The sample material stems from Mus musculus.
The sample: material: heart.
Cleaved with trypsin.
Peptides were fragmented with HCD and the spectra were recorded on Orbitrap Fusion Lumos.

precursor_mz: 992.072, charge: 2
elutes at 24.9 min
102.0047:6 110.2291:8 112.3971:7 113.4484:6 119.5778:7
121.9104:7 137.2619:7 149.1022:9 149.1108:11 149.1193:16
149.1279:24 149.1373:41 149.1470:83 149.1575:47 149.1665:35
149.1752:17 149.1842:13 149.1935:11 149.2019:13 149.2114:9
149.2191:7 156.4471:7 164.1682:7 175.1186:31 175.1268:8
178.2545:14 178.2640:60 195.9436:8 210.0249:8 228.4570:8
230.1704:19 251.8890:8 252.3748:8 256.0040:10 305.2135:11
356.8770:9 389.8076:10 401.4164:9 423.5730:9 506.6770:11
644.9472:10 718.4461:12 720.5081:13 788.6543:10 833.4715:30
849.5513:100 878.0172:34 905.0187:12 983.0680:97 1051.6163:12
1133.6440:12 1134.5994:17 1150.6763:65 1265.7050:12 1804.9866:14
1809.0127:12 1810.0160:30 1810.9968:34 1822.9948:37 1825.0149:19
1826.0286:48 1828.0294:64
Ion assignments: 175.1186 [y1 +R] | 720.5081 [y3 +K(tmtpro)L] | 849.5513 [y4 +E] | 1051.6163 [y6 +SD] | 1150.6763 [y7 +V] | 1265.7050 [y8 +D] | 878.0172 [y10(2+) +GK(tmtpro)] | 718.4461 [b4] | 833.4715 [b5 +D] | 1134.5994 [b8 +VSD] | 1809.0127 [b11 +EK(tmtpro)L] | 905.0187 [b11(2+)] | 1133.6440 [y7-NH3] | 983.0680 [parent-H2O(2+)] | 305.2135 [cleaved tag]
Call: EVGK(tmtpro)DVSDEK(tmtpro)LR, 99%
Modifications: a TMTpro tag on K4 and a TMTpro tag on K10
Molecular formula: C73[13C]14H149N19[15N]4O28
Theoretical neutral mass: 1982.1293 Da
Backbone bonds with an ion: 7 of 11
Precursor neutral mass: 1982.129 Da